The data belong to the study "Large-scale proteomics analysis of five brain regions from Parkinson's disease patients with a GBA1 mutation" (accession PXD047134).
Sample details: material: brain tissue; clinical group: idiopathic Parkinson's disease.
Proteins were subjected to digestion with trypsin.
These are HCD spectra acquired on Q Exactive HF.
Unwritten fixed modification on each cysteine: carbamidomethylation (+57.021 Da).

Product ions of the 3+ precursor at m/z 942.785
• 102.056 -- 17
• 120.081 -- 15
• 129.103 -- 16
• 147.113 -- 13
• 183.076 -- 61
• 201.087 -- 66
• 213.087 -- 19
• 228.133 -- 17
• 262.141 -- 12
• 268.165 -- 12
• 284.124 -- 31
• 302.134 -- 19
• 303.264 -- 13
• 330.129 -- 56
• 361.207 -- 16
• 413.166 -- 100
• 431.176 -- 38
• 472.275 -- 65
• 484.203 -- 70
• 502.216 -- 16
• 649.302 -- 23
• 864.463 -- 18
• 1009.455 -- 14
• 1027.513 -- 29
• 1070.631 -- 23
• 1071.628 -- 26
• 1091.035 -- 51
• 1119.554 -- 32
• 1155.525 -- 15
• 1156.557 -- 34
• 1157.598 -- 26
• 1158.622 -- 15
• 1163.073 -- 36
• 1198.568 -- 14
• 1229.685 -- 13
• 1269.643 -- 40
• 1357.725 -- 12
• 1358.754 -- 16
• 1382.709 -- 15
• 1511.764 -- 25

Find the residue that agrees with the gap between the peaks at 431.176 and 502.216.
Gap: 71.040 | Match: alanine (A) | Residue mass: 71.037

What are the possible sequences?
(ac)-SAETASGPTEDQVEILEYNFNKVDK
Est. probability: 99%

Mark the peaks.
a1 102.06
imm(F) 120.08
y1-H2O 129.10
y1 147.11
b2-H2O 183.08
b2 201.09
internal-QV 228.13
y2 262.14
a3 302.13
b3 330.13
y3 361.21
b4-H2O 413.17
b4 431.18
y4-NH3 472.28
b5-H2O 484.20
b5 502.22
y7 864.46
y8 1027.51
y18^2 1091.04
y19^2 1119.55
y9 1156.56
y20^2 1163.07
y21^2 1198.57
y10 1269.64
y11 1382.71
y12 1511.76

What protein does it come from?
Homeodomain-only protein (HOPX, Q9BPY8), residues 2 to 26.

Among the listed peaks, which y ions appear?
y1, y2, y3, y7, y8, y9, y10, y11, y12, y18, y19, y20 and y21.

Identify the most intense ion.
That's b4-H2O at m/z 413.166, in other words the first 4 residues (SAET), charge 1+ after loss of water.

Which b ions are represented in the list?
b2, b3, b4 and b5.